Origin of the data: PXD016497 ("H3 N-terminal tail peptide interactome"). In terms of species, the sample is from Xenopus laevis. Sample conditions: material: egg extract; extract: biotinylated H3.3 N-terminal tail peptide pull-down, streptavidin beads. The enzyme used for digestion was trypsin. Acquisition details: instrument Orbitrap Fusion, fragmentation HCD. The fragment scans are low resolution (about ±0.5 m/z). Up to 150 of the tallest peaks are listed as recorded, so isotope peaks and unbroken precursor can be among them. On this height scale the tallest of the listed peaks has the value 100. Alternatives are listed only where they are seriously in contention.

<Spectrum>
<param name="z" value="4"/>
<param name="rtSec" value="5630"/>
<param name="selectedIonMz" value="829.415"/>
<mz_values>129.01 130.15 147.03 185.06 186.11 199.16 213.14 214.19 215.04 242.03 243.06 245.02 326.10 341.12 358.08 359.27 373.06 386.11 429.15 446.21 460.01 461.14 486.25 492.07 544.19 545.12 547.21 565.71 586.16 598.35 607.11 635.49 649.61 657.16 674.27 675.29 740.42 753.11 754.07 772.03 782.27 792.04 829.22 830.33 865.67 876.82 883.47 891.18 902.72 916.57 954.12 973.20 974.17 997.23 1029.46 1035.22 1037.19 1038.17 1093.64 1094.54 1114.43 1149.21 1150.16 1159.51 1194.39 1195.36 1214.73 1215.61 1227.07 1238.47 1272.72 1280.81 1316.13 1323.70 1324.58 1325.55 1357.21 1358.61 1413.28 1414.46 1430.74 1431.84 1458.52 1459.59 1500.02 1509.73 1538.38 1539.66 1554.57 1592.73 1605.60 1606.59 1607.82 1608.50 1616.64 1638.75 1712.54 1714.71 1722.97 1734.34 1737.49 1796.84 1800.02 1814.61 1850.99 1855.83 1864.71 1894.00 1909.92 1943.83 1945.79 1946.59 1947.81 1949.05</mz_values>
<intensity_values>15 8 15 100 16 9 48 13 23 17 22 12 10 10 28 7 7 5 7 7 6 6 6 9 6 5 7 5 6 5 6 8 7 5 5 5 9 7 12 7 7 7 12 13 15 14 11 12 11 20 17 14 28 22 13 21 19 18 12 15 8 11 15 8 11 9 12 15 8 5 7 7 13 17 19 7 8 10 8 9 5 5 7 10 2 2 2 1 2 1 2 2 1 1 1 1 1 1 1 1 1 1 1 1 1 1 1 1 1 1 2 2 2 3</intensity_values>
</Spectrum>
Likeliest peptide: VILEDVSMLQIKPDQFTYTSDHFDTIMK
ID confidence: 0.99
Mods: none | Explained intensity: 32% | Bond coverage: 12 of 27
Ion assignments:
ion	m/z
y(1)-H2O	129.01
y(1)	147.03
a(2)	185.06
b(2)	213.14
b(3)	326.10
y(7)++	446.21
y(4)	492.07
y(9)++	547.21
y(16)+++	649.61
y(25)+++	997.23
y(26)+++	1035.22
y(9)	1093.64
y(19)-H2O++	1149.21
y(10)	1194.39
y(10) isotope	1195.36
y(20)++	1214.73
y(22)++	1323.70
y(24)++	1430.74
y(12)	1458.52
y(16)	1945.79